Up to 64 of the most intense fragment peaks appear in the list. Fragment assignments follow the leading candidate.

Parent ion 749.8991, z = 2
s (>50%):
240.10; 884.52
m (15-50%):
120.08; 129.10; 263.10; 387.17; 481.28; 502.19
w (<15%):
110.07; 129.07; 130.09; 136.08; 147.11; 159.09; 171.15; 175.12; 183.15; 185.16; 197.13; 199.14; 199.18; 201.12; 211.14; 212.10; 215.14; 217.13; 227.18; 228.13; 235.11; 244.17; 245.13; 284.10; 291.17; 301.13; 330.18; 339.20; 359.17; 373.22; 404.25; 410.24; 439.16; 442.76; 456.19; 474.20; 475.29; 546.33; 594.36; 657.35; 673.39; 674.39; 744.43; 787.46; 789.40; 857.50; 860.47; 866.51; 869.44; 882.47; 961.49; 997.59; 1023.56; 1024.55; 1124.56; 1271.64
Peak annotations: 147.11: y1 +K | 291.17: y3 +GS | 404.25: y4 +I | 475.29: y5 +A | 546.33: y6 +A | 674.39: y7 +Q | 884.52: y9 +PI | 442.76: y9++ | 240.10: b2 +[Gln->pyro-Glu]-QQ | 387.17: b3 +F | 502.19: b4 +D | 129.10: y1-H2O | 130.09: y1-NH3 | 657.35: y7-NH3 | 866.51: y9-H2O | 212.10: a2 | 359.17: a3 | 474.20: a4 | 183.15: int. IP-CO | 211.14: int. IP | 235.11: int. FD-CO | 263.10: int. FD | 339.20: int. PIQ | 410.24: int. PIQA | 481.28: int. PIQAA | 594.36: int. PIQAAI | 120.08: imm. F
Best match: [Gln->pyro-Glu]-QQFDIPIQAAIGSK 99%
PTMs: cyclisation to pyroglutamate on the N-terminus
Formula: C68H107N17O21
Calculated mass: 1497.7827 Da
Mass error: +0.6 ppm
Intensity explained: 70%
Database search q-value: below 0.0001
Precursor neutral mass: 1497.784 Da

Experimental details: Source species: Maribacter sp. MAR_2009_72. Cells pelleted, bead-beating lysis, short SDS-PAGE run, in-gel trypsin digestion, C18 desalting; EASY-nLC 1200 with self-packed C18 column, 85 min gradient, Q Exactive HF data-dependent top 15 acquisition, label-free quantification. Recorded for this sample: strain: MAR_2009_72 (DSM 29384); material: cells; medium: HaHa_100V with 0.3 g/L casamino acids; treatment: galactose; dose: 2 g/L; time: harvest at OD600 0.25. The digestion used trypsin. These are HCD spectra acquired on Q Exactive HF.